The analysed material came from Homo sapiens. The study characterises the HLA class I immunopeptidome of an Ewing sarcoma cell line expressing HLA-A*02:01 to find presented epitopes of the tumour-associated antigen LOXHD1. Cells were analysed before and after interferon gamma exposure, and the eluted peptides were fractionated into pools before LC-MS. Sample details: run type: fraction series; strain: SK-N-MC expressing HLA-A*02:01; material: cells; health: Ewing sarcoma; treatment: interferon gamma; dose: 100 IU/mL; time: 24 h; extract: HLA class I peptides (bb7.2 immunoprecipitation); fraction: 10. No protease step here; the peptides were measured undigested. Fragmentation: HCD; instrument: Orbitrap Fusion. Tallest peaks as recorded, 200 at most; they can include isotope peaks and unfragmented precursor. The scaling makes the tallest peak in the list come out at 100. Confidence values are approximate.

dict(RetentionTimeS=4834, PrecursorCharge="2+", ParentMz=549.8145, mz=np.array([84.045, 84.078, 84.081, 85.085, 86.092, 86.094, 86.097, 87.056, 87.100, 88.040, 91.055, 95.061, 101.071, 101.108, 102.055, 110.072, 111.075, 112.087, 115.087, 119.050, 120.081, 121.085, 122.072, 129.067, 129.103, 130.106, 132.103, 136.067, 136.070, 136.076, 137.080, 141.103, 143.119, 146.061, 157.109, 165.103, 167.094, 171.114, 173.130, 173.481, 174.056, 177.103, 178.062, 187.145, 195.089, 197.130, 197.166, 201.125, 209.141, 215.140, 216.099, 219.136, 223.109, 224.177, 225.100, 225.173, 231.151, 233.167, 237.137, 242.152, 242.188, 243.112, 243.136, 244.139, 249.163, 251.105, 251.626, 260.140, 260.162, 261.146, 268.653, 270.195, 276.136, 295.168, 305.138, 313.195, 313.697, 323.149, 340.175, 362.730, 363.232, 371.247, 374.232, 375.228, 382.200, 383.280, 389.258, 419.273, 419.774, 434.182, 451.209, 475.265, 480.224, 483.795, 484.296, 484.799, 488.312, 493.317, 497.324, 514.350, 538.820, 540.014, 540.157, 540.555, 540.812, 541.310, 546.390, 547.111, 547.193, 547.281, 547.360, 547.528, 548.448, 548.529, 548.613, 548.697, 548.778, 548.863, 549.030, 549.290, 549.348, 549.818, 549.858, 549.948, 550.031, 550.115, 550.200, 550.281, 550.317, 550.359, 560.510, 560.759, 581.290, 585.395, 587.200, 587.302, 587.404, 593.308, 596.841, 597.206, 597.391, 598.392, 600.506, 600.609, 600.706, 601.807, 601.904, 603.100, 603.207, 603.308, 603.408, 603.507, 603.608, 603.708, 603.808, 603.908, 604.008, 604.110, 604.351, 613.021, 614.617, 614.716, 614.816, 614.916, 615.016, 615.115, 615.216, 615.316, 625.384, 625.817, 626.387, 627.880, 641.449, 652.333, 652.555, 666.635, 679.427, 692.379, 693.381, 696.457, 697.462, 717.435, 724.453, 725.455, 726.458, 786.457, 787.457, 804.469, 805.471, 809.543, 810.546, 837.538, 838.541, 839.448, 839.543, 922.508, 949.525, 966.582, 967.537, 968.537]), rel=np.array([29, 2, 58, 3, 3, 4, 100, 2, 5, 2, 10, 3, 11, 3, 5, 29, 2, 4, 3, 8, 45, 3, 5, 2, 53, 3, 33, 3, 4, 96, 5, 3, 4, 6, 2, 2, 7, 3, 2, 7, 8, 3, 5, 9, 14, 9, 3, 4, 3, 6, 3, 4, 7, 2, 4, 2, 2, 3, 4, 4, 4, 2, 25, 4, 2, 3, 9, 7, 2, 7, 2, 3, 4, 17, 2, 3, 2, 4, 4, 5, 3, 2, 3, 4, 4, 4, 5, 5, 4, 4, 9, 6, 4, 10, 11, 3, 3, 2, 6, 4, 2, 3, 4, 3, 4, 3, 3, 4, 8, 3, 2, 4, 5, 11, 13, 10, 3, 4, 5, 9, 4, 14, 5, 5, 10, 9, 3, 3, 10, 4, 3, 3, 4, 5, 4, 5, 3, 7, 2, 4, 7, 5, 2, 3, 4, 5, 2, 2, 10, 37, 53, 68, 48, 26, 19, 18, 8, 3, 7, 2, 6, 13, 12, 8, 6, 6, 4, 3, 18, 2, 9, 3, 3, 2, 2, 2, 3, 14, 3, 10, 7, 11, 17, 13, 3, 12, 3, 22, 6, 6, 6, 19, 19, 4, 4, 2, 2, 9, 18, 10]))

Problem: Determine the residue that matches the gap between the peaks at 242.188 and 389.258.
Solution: The peaks are 147.070 apart, matching phenylalanine (F) with residue mass 147.068.

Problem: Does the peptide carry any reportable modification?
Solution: Modifications to report: none.

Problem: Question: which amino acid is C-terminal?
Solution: It is leucine or isoleucine (L/I).

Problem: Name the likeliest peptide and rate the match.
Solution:
* KLFSQLSYL (99%)

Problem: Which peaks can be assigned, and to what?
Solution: 84.045 imm. Q-NH3 | 84.081 imm. K-NH3 | 85.085 imm. K-NH3 isotope | 86.097 imm. L/I | 87.100 imm. L/I isotope | 101.071 imm. Q | 101.108 a1 | 120.081 imm. F | 121.085 imm. F isotope | 132.103 y1 | 136.076 imm. Y | 137.080 imm. Y isotope | 224.177 b2-H2O | 242.188 b2 | 295.168 y2 | 371.247 b3-H2O | 382.200 y3 | 389.258 b3 | 475.265 b8-H2O++ | 540.812 parent-H2O++ | 541.310 parent-H2O++ isotope | 549.818 parent++ | 604.351 b5 | 717.435 b6 | 786.457 b7-H2O | 787.457 b7-H2O isotope | 804.469 b7 | 805.471 b7 isotope | 949.525 b8-H2O | 967.537 b8 | 968.537 b8 isotope
Probable second peptide in the scan: RLINQVLEL [z=2] - 261.146 y2 | 270.195 b2 | 374.232 y3 | 383.280 b3 | 497.324 b4 | 625.384 b5 | 724.453 b6 | 837.538 b7 | 966.582 b8